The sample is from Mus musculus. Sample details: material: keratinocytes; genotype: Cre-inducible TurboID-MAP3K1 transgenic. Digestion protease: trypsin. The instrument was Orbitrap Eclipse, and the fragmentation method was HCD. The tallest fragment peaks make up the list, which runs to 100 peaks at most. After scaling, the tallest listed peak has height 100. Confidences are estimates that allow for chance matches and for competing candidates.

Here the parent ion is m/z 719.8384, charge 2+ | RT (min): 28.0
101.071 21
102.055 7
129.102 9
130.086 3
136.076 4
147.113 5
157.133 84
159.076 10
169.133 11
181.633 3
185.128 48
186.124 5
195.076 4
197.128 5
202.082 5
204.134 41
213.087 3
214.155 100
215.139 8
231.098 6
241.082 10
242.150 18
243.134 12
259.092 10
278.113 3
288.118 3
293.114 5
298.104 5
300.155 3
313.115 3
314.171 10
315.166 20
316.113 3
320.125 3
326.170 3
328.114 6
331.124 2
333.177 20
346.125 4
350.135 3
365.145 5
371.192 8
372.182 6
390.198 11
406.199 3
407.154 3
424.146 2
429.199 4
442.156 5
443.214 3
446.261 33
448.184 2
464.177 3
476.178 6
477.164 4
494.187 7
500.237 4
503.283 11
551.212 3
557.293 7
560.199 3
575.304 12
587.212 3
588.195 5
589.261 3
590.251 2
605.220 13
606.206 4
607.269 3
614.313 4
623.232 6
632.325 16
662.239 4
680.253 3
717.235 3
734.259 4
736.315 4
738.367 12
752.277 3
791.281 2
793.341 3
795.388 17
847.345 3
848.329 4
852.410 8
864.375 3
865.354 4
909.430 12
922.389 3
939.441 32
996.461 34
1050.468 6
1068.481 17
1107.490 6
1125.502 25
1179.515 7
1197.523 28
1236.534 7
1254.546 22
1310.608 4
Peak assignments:
y1: 147.113
y2: 204.134
y3: 333.177
y4: 446.261
y5: 575.304
y6: 738.367
y7: 852.410
y8: 939.441
y9: 1068.481
y10: 1197.523
y11: 1310.608
b2: 242.150
b3: 371.192
b4: 500.237
b7: 864.375
y1-H2O: 129.102
y1-NH3: 130.086
y2-H2O: 186.124
y3-H2O: 315.166
y5-H2O: 557.293
y9-H2O: 1050.468
y10-H2O: 1179.515
b7-NH3: 847.345
a1: 101.071
a2: 214.155
SN internal: 202.082
LE-CO internal: 215.139
EE-CO internal: 231.098
EE-H2O internal: 241.082
LE internal: 243.134
EE internal: 259.092
NY internal: 278.113
YE internal: 293.114
LEG internal: 300.155
ESN-H2O internal: 313.115
EES-H2O internal: 328.114
ESN internal: 331.124
EES internal: 346.125
SNY internal: 365.145
YEL internal: 406.199
NYE internal: 407.154
ELEG internal: 429.199
ESNY internal: 494.187
immonium E: 102.055
immonium Y: 136.076
Peptide: [Carbamidomethyl]-ALEESNYELEGK (prob. 60%) / ALE[Carbamidomethyl]ESNYELEGK (prob. 15%) / ALEE[Carbamidomethyl]SNYELEGK (prob. 15%)
Localization is not certain.
Observed mass: 1437.662 Da